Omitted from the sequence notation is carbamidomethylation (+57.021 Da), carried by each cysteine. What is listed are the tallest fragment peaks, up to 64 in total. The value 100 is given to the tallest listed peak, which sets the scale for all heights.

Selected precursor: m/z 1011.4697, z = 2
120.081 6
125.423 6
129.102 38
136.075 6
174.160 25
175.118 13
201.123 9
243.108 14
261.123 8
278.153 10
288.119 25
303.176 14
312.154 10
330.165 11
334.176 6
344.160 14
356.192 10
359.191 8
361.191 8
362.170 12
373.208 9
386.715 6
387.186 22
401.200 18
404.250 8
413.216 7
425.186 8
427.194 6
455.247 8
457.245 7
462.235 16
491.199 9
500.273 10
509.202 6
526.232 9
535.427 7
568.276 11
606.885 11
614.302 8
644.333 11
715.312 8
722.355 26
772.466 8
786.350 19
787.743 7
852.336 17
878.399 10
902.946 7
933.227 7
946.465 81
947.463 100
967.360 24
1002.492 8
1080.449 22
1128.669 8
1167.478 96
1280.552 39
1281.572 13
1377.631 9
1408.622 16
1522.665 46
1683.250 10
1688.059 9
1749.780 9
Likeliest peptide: ISEAVNQISLDECMEQR
Estimated probability: 0.99
Modifications: only the fixed ones; Molecular formula: C81H136N24O32S2; Monoisotopic mass: 2020.9194 Da; Precursor mass error: +2.7 ppm; Share of listed intensity explained: 40%; Bond coverage: 12 of 16; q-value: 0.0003; Protein match: Putative ATP-dependent RNA helicase DHX57 (DHX57, Q6P158); Protein positions: 232-248; Species: Homo sapiens; Residues whose order the peaks leave open: I1-S2, E12-E15
Assignments: 1167.48 [y9]; 1522.67 [y12]; 1280.55 [y10]; 288.12 [int SEA]; 967.36 [y7]; 1080.45 [y8]; 387.19 [int SEAV]; 401.20 [b4]; 852.34 [y6]; 1408.62 [y11]; 303.18 [y2]; 175.12 [y1]; 330.17 [b3]; 312.15 [b3-H2O]; 500.27 [b5]; 356.19 [int NQI]; 373.21 [a4]; 201.12 [b2]; 413.22 [int AVNQ]

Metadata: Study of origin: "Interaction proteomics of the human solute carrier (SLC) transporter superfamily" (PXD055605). Material from Homo sapiens was analysed. Conditions of this sample: strain: HEK 293 Jump In T-REx; material: cells; genotype: overexpression of strep-HA-tagged SLC15A3; treatment: doxycycline induction; dose: 1 µg/mL doxycycline; time: 24 h induction; medium: high-glucose DMEM with 10% FBS; extract: StrepTactin affinity purification. The digesting enzyme was trypsin. Run on Q Exactive, fragmented with HCD.